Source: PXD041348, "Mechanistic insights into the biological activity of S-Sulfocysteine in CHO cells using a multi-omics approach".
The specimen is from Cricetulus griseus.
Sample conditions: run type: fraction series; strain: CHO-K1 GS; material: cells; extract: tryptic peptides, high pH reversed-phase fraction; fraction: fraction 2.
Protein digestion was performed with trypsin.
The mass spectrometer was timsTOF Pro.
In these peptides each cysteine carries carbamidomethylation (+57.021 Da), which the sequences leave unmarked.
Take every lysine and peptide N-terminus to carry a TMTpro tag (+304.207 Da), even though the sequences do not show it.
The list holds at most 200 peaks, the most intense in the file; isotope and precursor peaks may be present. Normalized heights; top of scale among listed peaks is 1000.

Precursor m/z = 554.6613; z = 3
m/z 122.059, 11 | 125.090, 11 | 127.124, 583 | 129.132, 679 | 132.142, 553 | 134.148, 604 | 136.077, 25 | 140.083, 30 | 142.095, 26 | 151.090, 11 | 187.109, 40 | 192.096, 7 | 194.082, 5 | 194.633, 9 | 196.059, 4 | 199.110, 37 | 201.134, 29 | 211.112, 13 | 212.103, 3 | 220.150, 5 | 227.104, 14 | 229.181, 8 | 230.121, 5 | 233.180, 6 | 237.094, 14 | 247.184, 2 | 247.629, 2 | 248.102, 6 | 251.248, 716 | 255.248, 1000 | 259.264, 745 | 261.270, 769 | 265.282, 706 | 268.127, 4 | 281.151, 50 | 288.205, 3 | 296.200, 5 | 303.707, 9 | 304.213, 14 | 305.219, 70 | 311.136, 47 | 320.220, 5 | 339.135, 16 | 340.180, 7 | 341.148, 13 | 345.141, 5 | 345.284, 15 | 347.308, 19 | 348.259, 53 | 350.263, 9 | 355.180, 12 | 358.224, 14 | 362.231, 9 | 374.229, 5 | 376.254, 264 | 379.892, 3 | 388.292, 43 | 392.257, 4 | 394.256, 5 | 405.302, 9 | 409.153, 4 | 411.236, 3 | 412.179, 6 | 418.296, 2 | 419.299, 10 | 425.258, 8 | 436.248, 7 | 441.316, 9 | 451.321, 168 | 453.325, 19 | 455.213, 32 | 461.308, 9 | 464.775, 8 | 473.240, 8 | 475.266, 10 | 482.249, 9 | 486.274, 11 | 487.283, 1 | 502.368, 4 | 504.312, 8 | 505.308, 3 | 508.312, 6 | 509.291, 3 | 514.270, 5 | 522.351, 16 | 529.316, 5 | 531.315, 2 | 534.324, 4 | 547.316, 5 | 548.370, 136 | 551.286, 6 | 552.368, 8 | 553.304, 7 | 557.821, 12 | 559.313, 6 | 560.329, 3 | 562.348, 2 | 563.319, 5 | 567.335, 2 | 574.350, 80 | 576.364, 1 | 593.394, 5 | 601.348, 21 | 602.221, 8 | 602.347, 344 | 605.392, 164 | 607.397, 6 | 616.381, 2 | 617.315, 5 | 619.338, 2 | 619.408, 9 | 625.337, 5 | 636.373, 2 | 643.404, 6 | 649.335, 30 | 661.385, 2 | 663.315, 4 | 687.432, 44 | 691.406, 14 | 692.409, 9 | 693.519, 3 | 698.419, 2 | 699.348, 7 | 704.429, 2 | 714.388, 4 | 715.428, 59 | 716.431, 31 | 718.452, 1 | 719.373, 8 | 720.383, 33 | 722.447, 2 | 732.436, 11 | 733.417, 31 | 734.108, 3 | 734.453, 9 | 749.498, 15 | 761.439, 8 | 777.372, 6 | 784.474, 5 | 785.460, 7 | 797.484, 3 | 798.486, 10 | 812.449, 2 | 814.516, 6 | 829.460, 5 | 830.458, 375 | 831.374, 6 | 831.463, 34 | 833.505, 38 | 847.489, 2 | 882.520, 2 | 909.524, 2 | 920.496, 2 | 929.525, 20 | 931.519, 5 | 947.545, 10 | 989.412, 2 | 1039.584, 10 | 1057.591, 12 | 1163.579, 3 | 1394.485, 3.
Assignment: APELDVQGPK 99%
Modifications: only the fixed ones
Formula: C62[13C]14H126N14[15N]4O22
Monoisotopic mass: 1660.9645 Da
Precursor error: -1.5 ppm
Cleavages seen: 8 of 9
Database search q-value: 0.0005
Order not fixed by the main ion series: P2-E3
Fragment assignments: reporter ion (127.124), reporter ion (129.132), reporter ion (132.142), reporter ion (134.148), a1 (348.259), b1 (376.254), y1 (451.321), int. PELD (455.213), y2 (548.370), a3 (574.350), b3 (602.347), y3 (605.392), a4 (687.432), b4 (715.428), b4 iso1 (716.431), b5-H2O (812.449), b5 (830.458), b5 iso1 (831.463), b6 (929.525), y6 (947.545), b7-H2O (1039.584), b7 (1057.591)